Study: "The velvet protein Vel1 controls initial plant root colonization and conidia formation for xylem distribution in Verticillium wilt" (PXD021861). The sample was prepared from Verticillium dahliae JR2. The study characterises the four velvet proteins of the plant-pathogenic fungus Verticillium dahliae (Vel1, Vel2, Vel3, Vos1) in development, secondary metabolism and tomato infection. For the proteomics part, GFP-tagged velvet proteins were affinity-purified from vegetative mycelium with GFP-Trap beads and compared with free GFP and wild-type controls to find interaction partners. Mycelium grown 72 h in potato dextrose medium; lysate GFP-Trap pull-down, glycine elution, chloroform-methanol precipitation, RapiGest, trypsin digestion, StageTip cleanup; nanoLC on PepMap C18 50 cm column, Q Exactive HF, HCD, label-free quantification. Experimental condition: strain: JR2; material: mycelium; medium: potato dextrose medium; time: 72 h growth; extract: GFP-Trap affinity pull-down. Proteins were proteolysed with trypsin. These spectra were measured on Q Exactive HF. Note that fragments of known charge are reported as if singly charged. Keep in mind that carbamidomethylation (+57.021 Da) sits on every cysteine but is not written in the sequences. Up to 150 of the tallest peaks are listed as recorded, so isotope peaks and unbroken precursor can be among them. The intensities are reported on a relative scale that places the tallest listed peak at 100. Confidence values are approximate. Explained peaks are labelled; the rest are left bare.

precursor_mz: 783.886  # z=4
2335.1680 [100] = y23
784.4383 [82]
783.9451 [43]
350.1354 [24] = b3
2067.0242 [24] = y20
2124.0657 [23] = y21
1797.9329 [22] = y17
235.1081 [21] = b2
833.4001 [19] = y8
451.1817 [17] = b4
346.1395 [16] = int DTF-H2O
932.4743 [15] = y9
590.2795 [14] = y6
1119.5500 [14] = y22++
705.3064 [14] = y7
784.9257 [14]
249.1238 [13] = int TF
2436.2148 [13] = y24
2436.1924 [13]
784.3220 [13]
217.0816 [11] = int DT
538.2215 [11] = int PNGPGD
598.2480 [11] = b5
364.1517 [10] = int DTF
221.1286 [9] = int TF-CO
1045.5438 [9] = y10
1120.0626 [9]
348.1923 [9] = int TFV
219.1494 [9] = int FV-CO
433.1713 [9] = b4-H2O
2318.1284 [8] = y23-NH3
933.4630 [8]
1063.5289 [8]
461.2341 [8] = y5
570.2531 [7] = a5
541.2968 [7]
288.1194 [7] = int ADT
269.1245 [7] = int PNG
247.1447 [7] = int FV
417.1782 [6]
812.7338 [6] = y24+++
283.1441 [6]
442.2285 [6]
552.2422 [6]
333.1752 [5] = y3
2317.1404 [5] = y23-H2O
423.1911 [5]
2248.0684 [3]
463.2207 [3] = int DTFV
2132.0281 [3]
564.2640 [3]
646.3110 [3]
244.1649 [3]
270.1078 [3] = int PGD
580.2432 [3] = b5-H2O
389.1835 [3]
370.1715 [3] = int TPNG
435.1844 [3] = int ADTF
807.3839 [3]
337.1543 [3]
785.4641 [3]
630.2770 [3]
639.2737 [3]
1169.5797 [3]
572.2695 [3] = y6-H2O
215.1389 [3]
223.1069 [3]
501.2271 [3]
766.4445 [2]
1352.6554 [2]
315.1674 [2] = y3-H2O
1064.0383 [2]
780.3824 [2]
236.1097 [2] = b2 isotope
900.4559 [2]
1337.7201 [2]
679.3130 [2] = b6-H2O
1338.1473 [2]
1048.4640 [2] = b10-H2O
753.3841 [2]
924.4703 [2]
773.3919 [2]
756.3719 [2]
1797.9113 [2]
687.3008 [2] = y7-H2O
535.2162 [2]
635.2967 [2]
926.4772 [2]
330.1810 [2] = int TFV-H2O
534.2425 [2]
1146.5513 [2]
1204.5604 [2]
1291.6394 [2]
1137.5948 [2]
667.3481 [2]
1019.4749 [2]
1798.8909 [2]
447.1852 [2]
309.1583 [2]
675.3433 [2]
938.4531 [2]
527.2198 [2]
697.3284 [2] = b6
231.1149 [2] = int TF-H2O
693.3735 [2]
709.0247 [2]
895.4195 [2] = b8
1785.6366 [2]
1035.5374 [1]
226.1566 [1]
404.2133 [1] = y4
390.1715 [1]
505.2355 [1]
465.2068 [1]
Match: YADTFVTPNGPGDARPTAQQIVKDEGAEGK
Conf.: 99%
Molecular formula: C135H210N38O48
Intensity explained: 62%
Cleavages seen: 18 of 29